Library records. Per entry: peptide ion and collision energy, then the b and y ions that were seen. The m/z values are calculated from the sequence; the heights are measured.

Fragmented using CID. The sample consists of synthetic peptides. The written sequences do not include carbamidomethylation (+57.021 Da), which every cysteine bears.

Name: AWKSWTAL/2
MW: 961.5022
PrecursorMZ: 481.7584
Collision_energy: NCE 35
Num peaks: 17
203.139 12 y2
258.124 48 b2
304.187 9 y3
330.169 1 b5^2
353.200 1 y6^2
380.692 3 b6^2
386.219 16 b3
416.211 29 b7^2
446.240 18 y7^2
473.251 34 b4
490.266 4 y4
577.298 13 y5
659.330 12 b5
705.393 100 y6
760.378 19 b6
831.415 40 b7
891.472 3 y7

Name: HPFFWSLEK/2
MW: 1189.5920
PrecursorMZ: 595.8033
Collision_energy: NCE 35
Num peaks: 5
235.119 33 b2
527.274 100 y8^2
809.419 13 y6
956.488 67 y7
1053.540 40 y8

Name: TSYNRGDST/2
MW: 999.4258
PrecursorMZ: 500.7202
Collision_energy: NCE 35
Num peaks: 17
189.087 35 b2
207.098 20 y2
325.149 2 y6^2
379.146 8 y4
397.675 10 b7^2
406.680 33 y7^2
441.191 100 b8^2
450.196 35 y8^2
466.193 14 b4
535.247 6 y5
622.294 6 b5
649.290 39 y6
679.316 2 b6
794.343 49 b7
812.353 86 y7
881.375 27 b8
899.385 8 y8

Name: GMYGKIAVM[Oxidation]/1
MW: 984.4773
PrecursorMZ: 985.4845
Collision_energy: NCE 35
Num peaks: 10
352.133 1 b3
409.154 3 b4
449.243 2 y4
537.249 10 b5
577.338 2 y5
634.359 4 y6
650.333 43 b6
721.370 32 b7
797.423 6 y7
820.439 100 b8

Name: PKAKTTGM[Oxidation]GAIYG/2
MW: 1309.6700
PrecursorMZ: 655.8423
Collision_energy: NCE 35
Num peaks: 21
226.155 5 b2
239.103 7 y2
297.192 2 b3
352.187 3 y3
416.223 1 b8^2
425.287 5 b4
480.245 16 y5
526.335 4 b5
536.795 100 b11^2
607.316 7 y12^2
618.326 99 b12^2
627.382 8 b6
684.302 4 y7
785.350 2 y8
831.439 6 b8
886.398 3 y9
888.461 2 b9
959.498 13 b10
1014.492 3 y10
1072.582 19 b11
1085.530 10 y11

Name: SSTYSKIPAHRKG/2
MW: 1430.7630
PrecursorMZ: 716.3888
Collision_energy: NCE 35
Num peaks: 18
327.658 1 b6^2
360.235 2 y3
497.294 5 y4
526.214 2 b5
568.331 4 y5
578.833 4 y10^2
614.825 3 b11^2
629.357 11 y11^2
654.309 8 b6
665.384 100 y6
678.873 28 b12^2
767.393 35 b7
778.468 29 y7
906.563 4 y8
993.595 8 y9
1072.542 4 b10
1156.659 1 y10
1257.706 2 y11

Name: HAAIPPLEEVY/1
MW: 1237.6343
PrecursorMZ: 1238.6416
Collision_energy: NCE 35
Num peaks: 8
700.414 1 b7
749.372 1 y6
829.457 4 b8
846.424 100 y7
958.499 5 b9
959.508 6 y8
1030.546 2 y9
1057.568 17 b10

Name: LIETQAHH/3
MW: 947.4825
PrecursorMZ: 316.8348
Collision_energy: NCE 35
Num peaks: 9
156.077 4 y1
227.175 27 b2
293.136 6 y2
297.143 9 y5^2
356.218 1 b3
361.664 100 y6^2
364.173 8 y3
397.214 3 b7^2
418.206 43 y7^2

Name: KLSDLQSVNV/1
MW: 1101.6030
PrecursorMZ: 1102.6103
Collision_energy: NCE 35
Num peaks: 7
444.245 28 b4
557.329 32 b5
659.372 20 y6
685.388 48 b6
772.420 32 b7
871.488 100 b8
985.531 20 b9

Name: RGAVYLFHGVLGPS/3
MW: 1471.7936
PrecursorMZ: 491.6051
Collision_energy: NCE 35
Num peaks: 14
203.103 11 y2
260.124 10 y3
373.208 32 y4
407.216 1 y8^2
463.758 16 y9^2
472.277 8 y5
501.269 3 b9^2
547.299 2 b5
550.804 100 b10^2
607.346 69 b11^2
635.856 76 b12^2
660.383 2 b6
684.383 6 b13^2
807.451 2 b7

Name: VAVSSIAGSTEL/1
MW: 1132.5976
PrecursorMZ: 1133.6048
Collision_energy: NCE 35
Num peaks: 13
449.224 2 y4
506.246 3 y5
557.329 11 b6
577.283 25 y6
628.366 23 b7
685.388 25 b8
690.367 8 y7
772.420 16 b9
777.399 8 y8
864.431 16 y9
873.468 13 b10
963.499 15 y10
1002.510 100 b11

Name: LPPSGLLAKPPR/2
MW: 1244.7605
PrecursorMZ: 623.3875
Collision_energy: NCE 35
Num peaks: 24
211.144 4 b2
272.172 1 y2
341.224 2 y6^2
369.224 25 y3
395.229 2 b4
452.250 2 b5
469.793 2 y9^2
487.805 5 b10^2
497.319 8 y4
518.319 19 y10^2
536.332 1 b11^2
565.334 8 b6
566.846 100 y11^2
568.357 12 y5
678.419 8 b7
681.441 8 y6
749.456 13 b8
794.525 3 y7
851.546 4 y8
877.551 20 b9
938.578 3 y9
974.603 1 b10
1035.631 48 y10
1071.656 1 b11

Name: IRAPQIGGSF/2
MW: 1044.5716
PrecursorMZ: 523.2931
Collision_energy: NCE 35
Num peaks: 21
166.086 18 y1
253.118 44 y2
270.192 27 b2
310.140 7 y3
340.216 2 b6^2
341.230 15 b3
367.161 21 y4
368.727 6 b7^2
397.238 5 b8^2
438.282 3 b4
440.754 71 b9^2
480.245 39 y5
566.341 55 b5
608.304 2 y6
679.425 100 b6
705.357 16 y7
736.446 25 b7
776.394 39 y8
793.468 28 b8
880.500 33 b9
932.495 1 y9